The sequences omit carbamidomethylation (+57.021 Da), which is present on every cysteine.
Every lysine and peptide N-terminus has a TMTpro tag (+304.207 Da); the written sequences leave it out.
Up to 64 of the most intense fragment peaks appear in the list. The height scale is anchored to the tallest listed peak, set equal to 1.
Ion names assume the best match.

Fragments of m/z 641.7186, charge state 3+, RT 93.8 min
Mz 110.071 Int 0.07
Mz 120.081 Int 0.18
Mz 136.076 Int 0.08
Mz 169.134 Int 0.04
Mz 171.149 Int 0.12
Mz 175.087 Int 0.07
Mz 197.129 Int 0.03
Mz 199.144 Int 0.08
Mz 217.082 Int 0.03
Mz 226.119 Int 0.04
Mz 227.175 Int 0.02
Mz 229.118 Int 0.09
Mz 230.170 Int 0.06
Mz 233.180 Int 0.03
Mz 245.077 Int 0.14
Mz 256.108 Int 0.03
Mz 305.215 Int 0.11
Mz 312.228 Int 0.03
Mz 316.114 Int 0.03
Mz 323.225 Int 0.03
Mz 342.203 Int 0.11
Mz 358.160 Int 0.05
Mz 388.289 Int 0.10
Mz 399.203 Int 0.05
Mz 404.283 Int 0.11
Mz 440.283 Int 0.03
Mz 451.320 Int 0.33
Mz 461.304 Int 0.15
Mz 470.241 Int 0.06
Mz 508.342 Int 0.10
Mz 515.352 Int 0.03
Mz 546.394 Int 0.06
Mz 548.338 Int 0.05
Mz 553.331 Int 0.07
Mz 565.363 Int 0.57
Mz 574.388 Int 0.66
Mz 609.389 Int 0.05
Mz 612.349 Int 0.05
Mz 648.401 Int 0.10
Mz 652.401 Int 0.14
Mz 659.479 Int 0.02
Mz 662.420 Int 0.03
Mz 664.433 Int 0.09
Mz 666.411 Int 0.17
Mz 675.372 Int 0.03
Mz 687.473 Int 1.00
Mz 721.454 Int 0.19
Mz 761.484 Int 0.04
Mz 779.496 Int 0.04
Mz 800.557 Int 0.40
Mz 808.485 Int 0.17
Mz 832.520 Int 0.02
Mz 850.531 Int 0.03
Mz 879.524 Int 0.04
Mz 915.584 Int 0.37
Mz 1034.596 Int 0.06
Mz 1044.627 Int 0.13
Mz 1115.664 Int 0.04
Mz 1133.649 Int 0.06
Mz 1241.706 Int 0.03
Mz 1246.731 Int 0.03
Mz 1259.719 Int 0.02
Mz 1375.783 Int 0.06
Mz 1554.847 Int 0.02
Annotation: 451.320 [y1+ +K], 565.363 [y2+ +N], 664.433 [y3+ +V], 721.454 [y4+ +G], 808.485 [y5+ +S], 879.524 [y6+ +A], 404.283 [b1+ +V], 461.304 [b2+ +G], 574.388 [b3+ +I], 687.473 [b4+ +L], 800.557 [b5+ +L], 915.584 [b6+ +D], 1044.627 [b7+ +E], 1115.664 [b8+ +A], 1259.719 [b10+ +SG], 548.338 [y2-NH3+], 1241.706 [b10-H2O+], 546.394 [a3+], 659.479 [a4+], 217.082 [internal DE-CO], 227.175 [internal IL], 229.118 [internal LD], 245.077 [internal DE], 316.114 [internal DEA], 342.203 [internal LLD], 358.160 [internal LDE], 305.215 [intact tag]
Interpretation: VGILLDEASGVNK
How sure: 99%
Other contenders: none
Modifications: only the fixed ones
Bonds covered: 12 of 12
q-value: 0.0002
Order not shown by the fragments: none

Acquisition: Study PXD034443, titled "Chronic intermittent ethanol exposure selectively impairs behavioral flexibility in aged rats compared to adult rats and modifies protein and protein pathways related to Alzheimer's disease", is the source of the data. The sample analysed here came from Rattus norvegicus. Sample details: material: hippocampus; time: young adult (8 weeks old at start); tmt mix: ethanol gavage and water gavage rats; fraction: 7. For digestion, trypsin was used. Run on Q Exactive HF.